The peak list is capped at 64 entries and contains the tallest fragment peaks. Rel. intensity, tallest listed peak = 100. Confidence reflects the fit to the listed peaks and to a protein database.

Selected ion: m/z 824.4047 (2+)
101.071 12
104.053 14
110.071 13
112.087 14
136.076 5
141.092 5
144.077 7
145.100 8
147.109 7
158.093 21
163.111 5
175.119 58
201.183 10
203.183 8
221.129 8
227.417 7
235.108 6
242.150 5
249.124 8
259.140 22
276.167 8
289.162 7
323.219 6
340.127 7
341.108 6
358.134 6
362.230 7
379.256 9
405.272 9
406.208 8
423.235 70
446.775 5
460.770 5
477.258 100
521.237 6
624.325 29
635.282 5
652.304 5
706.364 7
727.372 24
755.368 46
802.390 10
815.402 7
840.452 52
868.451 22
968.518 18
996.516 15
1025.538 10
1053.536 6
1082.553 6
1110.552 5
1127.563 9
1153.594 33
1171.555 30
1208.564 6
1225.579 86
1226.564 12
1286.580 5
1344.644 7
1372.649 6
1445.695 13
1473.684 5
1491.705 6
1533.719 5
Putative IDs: {"(itraq8)-D(cam)FMIQGGDFTR": 0.90}
Mods: an iTRAQ 8-plex tag on the N-terminus and carbamidomethylation on D1
Molecular formula: C65[13C]7H110N19[15N]O22S
Monoisotopic mass: 1646.8029 Da
Share of listed intensity explained: 76%
Backbone bonds with an ion: 10 of 10
Fragment ions:
- 101.07: immonium Q
- 104.05: immonium M
- 112.09: immonium R-NH3
- 158.09: y1-NH3
- 175.12: y1
- 221.13: internal FT-CO
- 242.15: internal IQ
- 249.12: internal FT
- 259.14: y2-NH3
- 276.17: y2
- 358.13: internal QGGD
- 406.21: y3-NH3
- 423.24: y3
- 477.26: b1
- 521.24: y4-NH3
- 624.33: b2
- 635.28: y6-NH3
- 652.30: y6
- 727.37: a3
- 755.37: b3
- 815.40: p-H2O++
- 840.45: a4
- 868.45: b4
- 968.52: a5
- 996.52: b5
- 1025.54: a6
- 1053.54: b6
- 1082.55: a7
- 1110.55: b7
- 1171.56: y10
- 1208.56: b8-NH3
- 1225.58: b8
- 1372.65: b9
- 1445.70: a10
- 1473.68: b10

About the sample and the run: The sample material stems from Capra hircus. Conditions of this sample: strain: Anhui white goat; material: ovary; itraq mix: prepubertal and pubertal ovaries. Cleaved with trypsin. Acquisition was done on Q Exactive HF.